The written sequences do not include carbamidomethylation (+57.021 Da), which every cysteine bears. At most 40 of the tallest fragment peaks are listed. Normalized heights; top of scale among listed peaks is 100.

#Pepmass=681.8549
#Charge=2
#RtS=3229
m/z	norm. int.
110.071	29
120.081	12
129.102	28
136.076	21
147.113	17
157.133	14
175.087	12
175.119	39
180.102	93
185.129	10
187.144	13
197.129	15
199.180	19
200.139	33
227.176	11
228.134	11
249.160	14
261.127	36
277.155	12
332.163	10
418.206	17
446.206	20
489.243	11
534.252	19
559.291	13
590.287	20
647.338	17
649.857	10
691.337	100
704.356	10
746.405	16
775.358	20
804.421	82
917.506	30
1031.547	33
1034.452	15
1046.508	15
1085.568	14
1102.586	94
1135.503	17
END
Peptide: LM(+15.99)ANLITTAGADR (99%)
Modified residues: oxidation on M2 | Formula: C56H99N17O20S | Calculated mass: 1361.6973 Da | Mass error: -1.5 ppm | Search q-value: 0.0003 | Protein: Ribose-phosphate pyrophosphokinase (prs, A0A857DGK9) | Organism: Dehalobacter restrictus
Interpreted peaks:
175.119  y1
197.129  b2-CH4SO
199.180  int(LI-CO)
200.139  int(NL-CO)
227.176  int(LI)
228.134  int(NL)
261.127  b2
332.163  b3
418.206  y4
446.206  b4
489.243  y5
559.291  b5
590.287  y6
649.857  precursor-CH4SO++
691.337  y7
804.421  y8
917.506  y9
1031.547  y10
1085.568  y11-NH3
1102.586  y11

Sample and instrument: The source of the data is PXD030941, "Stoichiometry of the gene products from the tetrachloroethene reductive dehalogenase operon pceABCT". Sample organism: Dehalobacter restrictus. Peptides were produced with trypsin as the protease. The instrument was Orbitrap Exploris 480, and the fragmentation method was HCD.